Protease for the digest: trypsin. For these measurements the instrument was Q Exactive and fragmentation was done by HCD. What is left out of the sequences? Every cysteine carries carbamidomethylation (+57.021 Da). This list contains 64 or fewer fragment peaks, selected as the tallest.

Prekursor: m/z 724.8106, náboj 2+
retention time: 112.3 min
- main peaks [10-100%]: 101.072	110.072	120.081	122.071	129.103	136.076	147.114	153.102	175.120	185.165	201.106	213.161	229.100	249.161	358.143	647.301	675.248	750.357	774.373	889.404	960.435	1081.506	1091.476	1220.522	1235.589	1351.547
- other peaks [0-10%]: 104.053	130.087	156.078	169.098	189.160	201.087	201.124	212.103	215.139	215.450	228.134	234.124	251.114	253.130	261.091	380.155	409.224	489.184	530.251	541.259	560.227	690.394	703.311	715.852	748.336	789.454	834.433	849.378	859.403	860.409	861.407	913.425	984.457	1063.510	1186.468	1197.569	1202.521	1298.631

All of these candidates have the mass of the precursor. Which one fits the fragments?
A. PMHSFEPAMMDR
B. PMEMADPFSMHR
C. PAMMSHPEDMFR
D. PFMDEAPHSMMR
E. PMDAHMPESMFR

B, PMEMADPFSMHR. The b and y ions that match come to 4 for A, 12 for B, 3 for C, 2 for D and 4 for E.

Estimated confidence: near certain, 99%
Interpreted peaks:
- 104.05: imm. M
- 110.07: imm. H
- 120.08: imm. F
- 175.12: y1
- 201.11: a2
- 229.10: b2
- 261.09: int(ME)
- 358.14: b3
- 489.18: b4
- 530.25: y4
- 560.23: b5
- 675.25: b6
- 774.37: y6
- 889.40: y7
- 960.44: y8
- 1091.48: y9
- 1220.52: y10